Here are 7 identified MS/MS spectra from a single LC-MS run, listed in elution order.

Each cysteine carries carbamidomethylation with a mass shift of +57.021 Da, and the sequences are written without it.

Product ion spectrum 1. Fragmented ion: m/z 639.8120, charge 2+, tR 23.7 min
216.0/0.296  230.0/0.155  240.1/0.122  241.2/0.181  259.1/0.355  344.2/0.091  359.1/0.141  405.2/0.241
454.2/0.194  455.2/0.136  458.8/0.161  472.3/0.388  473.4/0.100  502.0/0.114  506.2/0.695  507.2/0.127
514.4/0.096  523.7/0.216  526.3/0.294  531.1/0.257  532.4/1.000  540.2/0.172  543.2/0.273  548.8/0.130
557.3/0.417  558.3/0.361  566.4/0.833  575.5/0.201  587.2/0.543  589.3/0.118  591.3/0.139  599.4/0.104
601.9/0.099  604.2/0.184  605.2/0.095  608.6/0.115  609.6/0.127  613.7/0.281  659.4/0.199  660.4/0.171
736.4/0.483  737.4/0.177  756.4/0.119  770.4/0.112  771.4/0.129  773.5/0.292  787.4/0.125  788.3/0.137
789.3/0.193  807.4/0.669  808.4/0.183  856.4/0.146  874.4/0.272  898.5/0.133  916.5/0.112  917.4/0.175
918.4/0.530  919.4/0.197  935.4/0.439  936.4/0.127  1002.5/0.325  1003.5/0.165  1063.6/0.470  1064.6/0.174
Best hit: SQKQATETKEE
Confidence: high, 99%
Modifications: none
Explained peaks:
- 216.0: b2
- 259.1: y2-H2O
- 344.2: b3
- 405.2: y3
- 454.2: b4-H2O
- 472.3: b4
- 473.4: b4 iso1
- 506.2: y4
- 507.2: y4 iso1
- 526.3: b5-NH3
- 532.4: y9++
- 543.2: b5
- 566.4: b10++
- 736.4: y6
- 737.4: y6 iso1
- 756.4: b7-NH3
- 773.5: b7
- 789.3: y7-H2O
- 807.4: y7
- 808.4: y7 iso1
- 856.4: b8-H2O
- 874.4: b8
- 917.4: y8-H2O
- 918.4: y8-NH3
- 919.4: y8-NH3 iso1
- 935.4: y8
- 936.4: y8 iso1
- 1002.5: b9
- 1003.5: b9 iso1
- 1063.6: y9
- 1064.6: y9 iso1

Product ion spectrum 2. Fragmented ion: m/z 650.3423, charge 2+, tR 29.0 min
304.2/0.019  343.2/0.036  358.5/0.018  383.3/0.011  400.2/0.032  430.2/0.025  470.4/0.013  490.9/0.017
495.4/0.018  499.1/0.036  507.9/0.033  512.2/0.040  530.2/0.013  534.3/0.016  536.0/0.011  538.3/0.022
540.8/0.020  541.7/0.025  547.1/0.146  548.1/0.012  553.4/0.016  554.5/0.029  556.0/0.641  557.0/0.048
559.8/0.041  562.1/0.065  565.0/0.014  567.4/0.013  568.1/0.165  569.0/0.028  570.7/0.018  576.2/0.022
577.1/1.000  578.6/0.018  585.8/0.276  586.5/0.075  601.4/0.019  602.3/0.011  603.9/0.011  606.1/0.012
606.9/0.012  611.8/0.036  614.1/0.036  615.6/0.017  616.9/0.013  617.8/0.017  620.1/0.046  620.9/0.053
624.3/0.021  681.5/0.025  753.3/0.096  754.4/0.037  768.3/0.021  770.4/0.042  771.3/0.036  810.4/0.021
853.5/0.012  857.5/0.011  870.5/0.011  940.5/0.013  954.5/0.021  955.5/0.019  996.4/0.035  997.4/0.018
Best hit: SVRSPPESRRE
Confidence: high, 99%
Modifications: none
Explained peaks:
- 343.2: b3
- 430.2: b4
- 547.1: y4
- 548.1: y4 iso1
- 568.1: b10-H2O++ or b10-NH3++
- 577.1: b10++
- 624.3: b6
- 753.3: b7
- 754.4: b7 iso1
- 996.4: b9
- 997.4: b9 iso1

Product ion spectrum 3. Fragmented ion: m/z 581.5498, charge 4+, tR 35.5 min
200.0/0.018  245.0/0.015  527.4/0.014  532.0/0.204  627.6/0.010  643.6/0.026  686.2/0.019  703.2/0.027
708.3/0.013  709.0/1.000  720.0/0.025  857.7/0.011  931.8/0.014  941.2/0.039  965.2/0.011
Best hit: AQPVSKPKESAEEQKPSKEPE
Confidence: fairly high, 90%
Modifications: none
Explained peaks:
- 200.0: b2
- 245.0: y2
- 643.6: y17+++
- 686.2: y6
- 708.3: b7
- 709.0: y19+++

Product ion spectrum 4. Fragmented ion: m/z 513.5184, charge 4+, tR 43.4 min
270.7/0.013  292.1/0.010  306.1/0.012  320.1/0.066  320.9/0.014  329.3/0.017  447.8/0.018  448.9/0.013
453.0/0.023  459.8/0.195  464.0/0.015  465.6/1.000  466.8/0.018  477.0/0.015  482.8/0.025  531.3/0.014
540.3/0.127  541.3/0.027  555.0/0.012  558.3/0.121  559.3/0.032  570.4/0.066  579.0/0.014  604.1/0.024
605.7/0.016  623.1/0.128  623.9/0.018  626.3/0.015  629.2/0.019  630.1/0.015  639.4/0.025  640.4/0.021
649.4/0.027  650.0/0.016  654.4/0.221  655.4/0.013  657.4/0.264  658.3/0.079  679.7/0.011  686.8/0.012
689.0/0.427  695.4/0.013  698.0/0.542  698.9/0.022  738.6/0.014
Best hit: KAVSATVPSAGAQVQKHNEE
Confidence: fairly high, 90%
Modifications: none
Explained peaks:
- 459.8: y13-H2O+++
- 465.6: y13+++
- 540.3: b6-H2O
- 558.3: b6
- 559.3: b6 iso1
- 570.4: y10++
- 649.4: y12++
- 657.4: b7
- 658.3: b7 iso1
- 689.0: y13-H2O++
- 698.0: y13++

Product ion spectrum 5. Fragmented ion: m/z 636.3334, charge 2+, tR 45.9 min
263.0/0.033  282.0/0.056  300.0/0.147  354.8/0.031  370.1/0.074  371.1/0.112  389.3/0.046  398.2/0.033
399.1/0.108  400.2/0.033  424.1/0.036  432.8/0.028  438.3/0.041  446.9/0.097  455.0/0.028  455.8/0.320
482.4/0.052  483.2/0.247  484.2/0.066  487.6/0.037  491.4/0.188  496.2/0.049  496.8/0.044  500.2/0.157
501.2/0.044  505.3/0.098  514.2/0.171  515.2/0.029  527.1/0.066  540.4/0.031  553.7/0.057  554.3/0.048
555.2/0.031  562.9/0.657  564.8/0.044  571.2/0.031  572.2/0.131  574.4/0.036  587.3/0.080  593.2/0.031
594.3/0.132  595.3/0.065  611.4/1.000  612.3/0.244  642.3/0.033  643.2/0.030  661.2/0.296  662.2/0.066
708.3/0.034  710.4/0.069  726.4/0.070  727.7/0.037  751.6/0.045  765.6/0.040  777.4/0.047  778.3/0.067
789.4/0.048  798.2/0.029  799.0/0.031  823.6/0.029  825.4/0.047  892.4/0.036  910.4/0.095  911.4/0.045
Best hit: RVNIKPSDVDE
Confidence: high, 99%
Modifications: none
Explained peaks:
- 263.0: y2
- 370.1: b3
- 455.8: b8++
- 483.2: b4
- 484.2: b4 iso1
- 505.3: b9++
- 562.9: b10++
- 594.3: b5-NH3
- 595.3: b5-NH3 iso1
- 611.4: b5
- 612.3: b5 iso1
- 661.2: y6
- 662.2: y6 iso1
- 708.3: b6
- 777.4: b7-H2O
- 778.3: b7-NH3
- 789.4: y7
- 892.4: b8-H2O
- 910.4: b8
- 911.4: b8 iso1

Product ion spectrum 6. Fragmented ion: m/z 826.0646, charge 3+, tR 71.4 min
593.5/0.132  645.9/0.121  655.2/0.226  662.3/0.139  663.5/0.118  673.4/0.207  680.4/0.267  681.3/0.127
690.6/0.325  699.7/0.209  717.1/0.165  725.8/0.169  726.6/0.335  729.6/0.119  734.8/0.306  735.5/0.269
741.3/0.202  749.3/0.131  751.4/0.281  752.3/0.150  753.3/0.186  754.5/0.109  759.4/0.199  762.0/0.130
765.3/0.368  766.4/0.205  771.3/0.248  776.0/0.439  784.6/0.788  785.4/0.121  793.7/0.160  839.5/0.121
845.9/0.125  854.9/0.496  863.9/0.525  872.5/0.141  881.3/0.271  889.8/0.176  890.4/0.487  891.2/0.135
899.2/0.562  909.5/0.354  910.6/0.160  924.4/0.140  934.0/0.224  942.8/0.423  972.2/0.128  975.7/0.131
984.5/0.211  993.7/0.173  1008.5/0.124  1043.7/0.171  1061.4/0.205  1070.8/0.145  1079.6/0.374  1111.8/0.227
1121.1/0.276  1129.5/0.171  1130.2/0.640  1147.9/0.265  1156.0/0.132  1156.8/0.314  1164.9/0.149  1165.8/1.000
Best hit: INTTHDQAAATTTAAVASASTTATAE
Confidence: fairly high, 90%
Modifications: none
Explained peaks:
- 593.5: y6
- 662.3: y7-H2O
- 680.4: y7
- 681.3: y7 iso1
- 734.8: b15++
- 751.4: y8
- 752.3: y8 iso1
- 784.6: b16++
- 863.9: b18++
- 899.2: b19++
- 909.5: y10
- 910.6: y10 iso1
- 942.8: b20++
- 1008.5: y11
- 1043.7: b22++
- 1079.6: y12
- 1129.5: b24++

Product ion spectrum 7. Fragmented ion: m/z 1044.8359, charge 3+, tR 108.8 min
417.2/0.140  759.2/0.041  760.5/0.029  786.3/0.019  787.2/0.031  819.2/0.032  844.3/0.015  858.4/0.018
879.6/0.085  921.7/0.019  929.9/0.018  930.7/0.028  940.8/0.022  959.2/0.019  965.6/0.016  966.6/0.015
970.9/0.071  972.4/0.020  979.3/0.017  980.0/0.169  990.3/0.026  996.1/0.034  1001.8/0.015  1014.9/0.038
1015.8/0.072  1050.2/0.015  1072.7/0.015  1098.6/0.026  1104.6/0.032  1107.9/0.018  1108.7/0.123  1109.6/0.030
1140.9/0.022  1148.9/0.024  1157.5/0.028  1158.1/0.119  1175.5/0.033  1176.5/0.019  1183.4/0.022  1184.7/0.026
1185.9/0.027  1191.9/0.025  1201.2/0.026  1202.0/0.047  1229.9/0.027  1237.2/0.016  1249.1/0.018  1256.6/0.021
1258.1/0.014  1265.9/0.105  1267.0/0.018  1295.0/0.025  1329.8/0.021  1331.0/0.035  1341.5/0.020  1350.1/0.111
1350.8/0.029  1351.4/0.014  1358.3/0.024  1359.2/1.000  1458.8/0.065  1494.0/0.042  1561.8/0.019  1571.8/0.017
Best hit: MKLTPNVGSDRSWVWTVAADVSEGEPTAE
Confidence: fairly high, 90%
Modifications: none
Explained peaks:
- 417.2: y4
- 819.2: y8
- 879.6: b15++
- 980.0: b17++
- 1014.9: b18++
- 1104.6: y11
- 1175.5: y12
- 1176.5: y12 iso1
- 1201.2: b22++
- 1265.9: b23++
- 1350.1: b25-H2O++ or b25-NH3++

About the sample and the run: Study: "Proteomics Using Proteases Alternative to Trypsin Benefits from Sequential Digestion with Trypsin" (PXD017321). The sample material stems from Schizosaccharomyces pombe OY26. Conditions of this sample: strain: oy26; material: whole cell lysate; extract: in-gel digest with GluC. The proteins were cleaved with Glu-C. These are CID spectra acquired on LTQ Orbitrap Elite. Fragment m/z values are accurate only to about 0.5.